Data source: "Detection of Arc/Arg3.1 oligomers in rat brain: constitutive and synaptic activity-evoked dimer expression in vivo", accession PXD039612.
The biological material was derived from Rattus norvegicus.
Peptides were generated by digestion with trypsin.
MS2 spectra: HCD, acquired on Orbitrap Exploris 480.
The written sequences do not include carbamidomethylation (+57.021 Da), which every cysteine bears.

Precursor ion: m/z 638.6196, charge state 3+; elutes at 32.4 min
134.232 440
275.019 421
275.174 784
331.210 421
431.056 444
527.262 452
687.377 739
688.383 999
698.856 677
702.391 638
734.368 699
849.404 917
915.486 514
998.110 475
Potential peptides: {"SEDDAASGEHDVQIEGVR": "good"}
Formula: C76H120N24O34; Monoisotopic mass: 1912.8399 Da; Mass error: -1.5 ppm; Bond coverage: 5 of 17; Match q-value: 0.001; Protein match: Synaptic vesicle 2-related protein (Svop, Q9Z2I7); Residues: 25-42; Species: Rattus norvegicus; Stretches of unproven order: S1-E2, A6-H10, D11-E15, G16-R18
Ion assignments: 849.404 = y(16)++; 734.368 = y(14)++; 698.856 = y(13)++; 915.486 = y(8); 331.210 = y(3)